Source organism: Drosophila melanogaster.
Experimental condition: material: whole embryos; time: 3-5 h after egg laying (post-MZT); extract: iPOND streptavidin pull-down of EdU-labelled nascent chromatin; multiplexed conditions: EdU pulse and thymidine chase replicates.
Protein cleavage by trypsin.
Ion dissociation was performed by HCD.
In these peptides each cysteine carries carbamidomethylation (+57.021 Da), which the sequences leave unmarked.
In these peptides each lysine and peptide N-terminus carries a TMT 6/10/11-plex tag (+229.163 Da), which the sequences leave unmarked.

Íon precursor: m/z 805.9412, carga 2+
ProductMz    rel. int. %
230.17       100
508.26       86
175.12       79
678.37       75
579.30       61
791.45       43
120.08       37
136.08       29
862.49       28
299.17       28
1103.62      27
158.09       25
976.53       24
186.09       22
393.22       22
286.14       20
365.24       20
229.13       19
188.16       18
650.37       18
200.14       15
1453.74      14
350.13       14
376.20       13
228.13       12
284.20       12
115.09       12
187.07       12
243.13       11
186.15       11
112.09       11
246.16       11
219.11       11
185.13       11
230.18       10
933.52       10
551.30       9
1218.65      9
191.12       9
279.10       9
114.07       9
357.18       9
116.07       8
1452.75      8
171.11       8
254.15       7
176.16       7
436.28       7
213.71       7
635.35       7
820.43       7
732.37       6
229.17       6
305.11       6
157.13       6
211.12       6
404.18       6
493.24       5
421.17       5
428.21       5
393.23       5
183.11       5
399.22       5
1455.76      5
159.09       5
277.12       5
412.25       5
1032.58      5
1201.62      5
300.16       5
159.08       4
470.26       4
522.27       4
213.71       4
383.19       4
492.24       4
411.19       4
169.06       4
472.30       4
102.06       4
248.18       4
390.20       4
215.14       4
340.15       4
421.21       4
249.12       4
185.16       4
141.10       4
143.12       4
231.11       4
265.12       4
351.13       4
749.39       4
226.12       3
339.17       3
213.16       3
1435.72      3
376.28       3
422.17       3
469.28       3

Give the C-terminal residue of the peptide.
Arginine, written R.

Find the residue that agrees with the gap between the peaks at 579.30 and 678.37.
A residue mass of 99.07, that of valine (V), matches the observed gap of 99.07.

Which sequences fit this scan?
YDAVLANLEFAR, probability 0.99

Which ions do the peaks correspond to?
[(230.17, "whole tag"), (508.26, "b2"), (175.12, "y1"), (678.37, "b4"), (579.30, "b3"), (791.45, "b5"), (120.08, "imm. F"), (136.08, "imm. Y"), (862.49, "b6"), (299.17, "int. LAN"), (1103.62, "y10"), (158.09, "y1-NH3"), (976.53, "b7"), (186.09, "int. AN"), (393.22, "y3"), (286.14, "int. DAV"), (365.24, "a1"), (229.13, "y2-NH3"), (650.37, "a4"), (200.14, "int. NL-CO"), (376.20, "y3-NH3"), (228.13, "int. NL"), (284.20, "int. AVL"), (187.07, "int. DA"), (243.13, "int. LE"), (112.09, "imm. R-NH3"), (246.16, "y2"), (219.11, "int. FA"), (185.13, "int. LA"), (933.52, "y8"), (551.30, "a3"), (1218.65, "b9"), (191.12, "int. FA-CO"), (357.18, "int. NLE"), (171.11, "int. AV"), (635.35, "y5"), (820.43, "y7"), (732.37, "y6-NH3"), (157.13, "int. LA-CO"), (428.21, "int. ANLE"), (393.23, "b1"), (399.22, "int. DAVL"), (277.12, "int. EF"), (412.25, "int. LANL"), (1032.58, "y9"), (1201.62, "b9-NH3"), (159.08, "int. DA-CO"), (522.27, "y4"), (102.06, "imm. E"), (390.20, "int. LEF"), (215.14, "int. LE-CO"), (249.12, "int. EF-CO"), (185.16, "int. VL-CO"), (143.12, "int. AV-CO"), (749.39, "y6"), (339.17, "int. NLE-H2O"), (213.16, "int. VL")]

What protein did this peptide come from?
Caprin homolog (Capr, Q9I7D3), residues 154 to 165.

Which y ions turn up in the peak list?
y1, y2, y3, y4, y5, y6, y7, y8, y9 and y10.